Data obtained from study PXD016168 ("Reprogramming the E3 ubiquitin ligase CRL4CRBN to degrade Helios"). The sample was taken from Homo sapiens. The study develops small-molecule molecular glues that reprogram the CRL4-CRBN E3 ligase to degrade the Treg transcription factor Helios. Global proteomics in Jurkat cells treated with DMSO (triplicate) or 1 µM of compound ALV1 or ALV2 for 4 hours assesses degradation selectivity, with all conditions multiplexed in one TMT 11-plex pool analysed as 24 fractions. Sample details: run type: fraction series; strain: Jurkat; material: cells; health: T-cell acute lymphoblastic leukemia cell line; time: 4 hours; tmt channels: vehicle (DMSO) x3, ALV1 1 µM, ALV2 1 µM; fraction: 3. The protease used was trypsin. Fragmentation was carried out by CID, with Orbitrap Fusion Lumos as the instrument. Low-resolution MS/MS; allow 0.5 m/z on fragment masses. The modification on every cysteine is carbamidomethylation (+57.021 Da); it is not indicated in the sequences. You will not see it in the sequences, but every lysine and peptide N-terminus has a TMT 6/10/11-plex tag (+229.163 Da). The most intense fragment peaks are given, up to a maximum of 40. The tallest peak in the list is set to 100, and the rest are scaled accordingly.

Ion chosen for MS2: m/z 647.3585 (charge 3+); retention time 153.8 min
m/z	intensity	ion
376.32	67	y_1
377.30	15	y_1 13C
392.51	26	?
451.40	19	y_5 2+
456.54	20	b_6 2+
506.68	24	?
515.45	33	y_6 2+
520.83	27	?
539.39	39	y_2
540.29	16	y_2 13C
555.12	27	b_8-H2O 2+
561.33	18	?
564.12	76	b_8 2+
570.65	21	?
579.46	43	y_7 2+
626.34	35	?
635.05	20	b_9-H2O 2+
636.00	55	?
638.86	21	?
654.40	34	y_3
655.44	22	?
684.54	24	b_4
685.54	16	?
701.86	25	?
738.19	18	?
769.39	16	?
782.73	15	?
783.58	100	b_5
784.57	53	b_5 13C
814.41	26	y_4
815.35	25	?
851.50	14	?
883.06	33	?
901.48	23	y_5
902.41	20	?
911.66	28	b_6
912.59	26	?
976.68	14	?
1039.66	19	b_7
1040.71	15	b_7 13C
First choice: LLDLVQQSCN(+0.98)YK - 98%
Theoretical neutral mass: 1939.0490 Da; Share of listed intensity explained: 60%; Bonds covered: 8 of 11; Source protein: NHP2-like protein 1 (SNU13, P55769); Taxon: Homo sapiens; Neutral mass: 1939.054 Da; Order not shown by the fragments: L1-L4